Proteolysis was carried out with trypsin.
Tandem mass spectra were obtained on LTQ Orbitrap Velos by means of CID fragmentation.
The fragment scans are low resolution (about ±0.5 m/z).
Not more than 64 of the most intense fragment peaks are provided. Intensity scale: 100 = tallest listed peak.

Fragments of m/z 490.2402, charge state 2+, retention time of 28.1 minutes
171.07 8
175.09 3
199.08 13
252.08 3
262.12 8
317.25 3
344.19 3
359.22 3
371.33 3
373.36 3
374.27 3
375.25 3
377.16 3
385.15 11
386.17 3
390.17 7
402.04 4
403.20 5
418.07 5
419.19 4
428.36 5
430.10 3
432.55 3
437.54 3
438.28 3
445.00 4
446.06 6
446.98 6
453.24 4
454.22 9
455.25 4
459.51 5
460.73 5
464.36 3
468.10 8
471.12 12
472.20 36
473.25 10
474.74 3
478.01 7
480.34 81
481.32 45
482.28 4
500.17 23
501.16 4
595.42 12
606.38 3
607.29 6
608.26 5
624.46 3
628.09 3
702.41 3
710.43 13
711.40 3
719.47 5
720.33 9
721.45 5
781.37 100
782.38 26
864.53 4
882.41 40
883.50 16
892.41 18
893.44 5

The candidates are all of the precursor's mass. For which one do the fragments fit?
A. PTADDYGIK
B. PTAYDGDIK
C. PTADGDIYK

The answer is A. Matches among the b and y ions: 10 for A, 7 for B and 6 for C.

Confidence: 99%
Peak assignments:
* 781.37 = y7+
* 480.34 = y4+
* 882.41 = y8+
* 472.20 = a5+
* 782.38 = y7+ M+1
* 500.17 = b5+
* 883.50 = y8+ M+1
* 199.08 = b2+
* 710.43 = y6+
* 595.42 = y5+
* 385.15 = b4+
* 720.33 = b7+
* 171.07 = a2+
* 721.45 = b7+ M+1
* 501.16 = b5+ M+1
* 386.17 = b4+ M+1
* 252.08 = b3-H2O+
* 711.40 = y6+ M+1
* 317.25 = y3+